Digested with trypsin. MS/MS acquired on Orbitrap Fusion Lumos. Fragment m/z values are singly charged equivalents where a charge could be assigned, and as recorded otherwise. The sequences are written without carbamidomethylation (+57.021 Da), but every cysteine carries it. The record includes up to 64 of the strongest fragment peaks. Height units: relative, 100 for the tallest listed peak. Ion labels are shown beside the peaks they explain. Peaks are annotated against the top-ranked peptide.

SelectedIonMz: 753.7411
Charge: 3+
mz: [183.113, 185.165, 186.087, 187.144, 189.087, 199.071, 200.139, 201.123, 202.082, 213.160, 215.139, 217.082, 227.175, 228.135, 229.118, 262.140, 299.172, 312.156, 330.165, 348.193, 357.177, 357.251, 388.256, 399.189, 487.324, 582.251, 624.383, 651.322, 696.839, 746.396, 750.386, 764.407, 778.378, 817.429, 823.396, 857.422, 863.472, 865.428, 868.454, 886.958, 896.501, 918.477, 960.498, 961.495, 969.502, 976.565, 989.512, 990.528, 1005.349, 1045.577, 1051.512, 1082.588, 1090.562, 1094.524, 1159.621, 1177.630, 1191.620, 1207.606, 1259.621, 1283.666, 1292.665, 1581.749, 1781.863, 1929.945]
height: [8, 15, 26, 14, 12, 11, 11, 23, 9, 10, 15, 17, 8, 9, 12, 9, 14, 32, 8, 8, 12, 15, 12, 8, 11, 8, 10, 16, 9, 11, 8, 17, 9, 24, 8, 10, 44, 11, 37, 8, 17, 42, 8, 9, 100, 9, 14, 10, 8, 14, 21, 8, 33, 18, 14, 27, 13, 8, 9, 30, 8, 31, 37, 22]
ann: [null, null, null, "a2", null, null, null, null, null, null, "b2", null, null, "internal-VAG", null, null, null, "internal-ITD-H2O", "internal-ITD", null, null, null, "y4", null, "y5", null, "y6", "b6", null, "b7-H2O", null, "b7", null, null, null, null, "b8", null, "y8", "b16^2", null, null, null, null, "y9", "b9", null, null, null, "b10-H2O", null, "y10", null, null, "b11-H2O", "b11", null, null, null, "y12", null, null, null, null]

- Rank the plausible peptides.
  1. LTGNQHLVISNITDEHVAGIK (confidence 99%)

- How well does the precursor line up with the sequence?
  -0.2 ppm, based on a calculated m/z of 753.7412.

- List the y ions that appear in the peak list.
  y4, y5, y6, y8, y9, y10 and y12.

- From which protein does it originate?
  Sulfite reductase [NADPH] subunit beta (MET5, P47169), residues 1257 to 1277.

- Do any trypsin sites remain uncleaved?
  Count: 0.